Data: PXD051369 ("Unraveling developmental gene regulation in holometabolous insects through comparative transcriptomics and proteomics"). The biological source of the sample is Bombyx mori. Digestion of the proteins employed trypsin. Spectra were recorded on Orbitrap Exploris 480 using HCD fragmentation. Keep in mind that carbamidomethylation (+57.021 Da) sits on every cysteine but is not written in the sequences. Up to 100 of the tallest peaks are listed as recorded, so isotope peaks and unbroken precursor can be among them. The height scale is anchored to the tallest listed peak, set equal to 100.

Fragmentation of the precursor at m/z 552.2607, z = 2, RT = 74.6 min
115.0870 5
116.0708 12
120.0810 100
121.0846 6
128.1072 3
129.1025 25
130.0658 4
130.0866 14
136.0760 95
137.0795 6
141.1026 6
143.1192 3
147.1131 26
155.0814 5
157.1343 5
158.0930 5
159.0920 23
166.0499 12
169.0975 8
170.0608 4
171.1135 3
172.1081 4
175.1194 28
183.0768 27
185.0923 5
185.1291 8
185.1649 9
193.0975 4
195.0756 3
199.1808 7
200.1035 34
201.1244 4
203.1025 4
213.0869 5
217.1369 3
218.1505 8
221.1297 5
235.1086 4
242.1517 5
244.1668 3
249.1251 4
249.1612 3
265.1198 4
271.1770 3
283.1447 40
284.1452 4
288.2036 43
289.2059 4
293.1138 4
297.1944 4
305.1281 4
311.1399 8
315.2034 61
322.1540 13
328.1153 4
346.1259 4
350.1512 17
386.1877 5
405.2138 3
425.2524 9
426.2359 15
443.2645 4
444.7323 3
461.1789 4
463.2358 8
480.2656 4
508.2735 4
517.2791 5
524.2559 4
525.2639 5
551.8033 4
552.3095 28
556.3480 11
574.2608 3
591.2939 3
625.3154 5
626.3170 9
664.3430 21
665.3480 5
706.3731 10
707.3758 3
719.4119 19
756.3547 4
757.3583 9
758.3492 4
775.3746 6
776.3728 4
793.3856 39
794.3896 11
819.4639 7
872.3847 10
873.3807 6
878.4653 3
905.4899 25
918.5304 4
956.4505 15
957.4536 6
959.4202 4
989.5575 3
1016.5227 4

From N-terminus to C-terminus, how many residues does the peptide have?
8 residues long.

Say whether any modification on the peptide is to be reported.
No, nothing to report.

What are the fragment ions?
y1 +R (175.1194); y2 +I (288.2036); y4 +ND (517.2791); y5 +F (664.3430); y6 +E (793.3856); y7 +Y (956.4505); b2 +FY (311.1399); y1-NH3 (158.0930); y2-NH3 (271.1770); y6-H2O (775.3746); a2 (283.1447); F immonium (120.0810); Y immonium (136.0760); F immonium iso1 (121.0846); Y immonium iso1 (137.0795); a2 iso1 (284.1452); y2 iso1 (289.2059); y5 iso1 (665.3480); y6-H2O iso1 (776.3728); y6 iso1 (794.3896); y7 iso1 (957.4536)

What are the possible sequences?
FYEFNDIR
Chance of being right: 99%
Apparently also in the isolation window: AQWYLQPAK/2 at m/z 552.80, with y1 (147.1131); b2 (200.1035); y2 (218.1505); y3 (315.2034); y4 (443.2645); y5 (556.3480); y6 (719.4119); y7 (905.4899)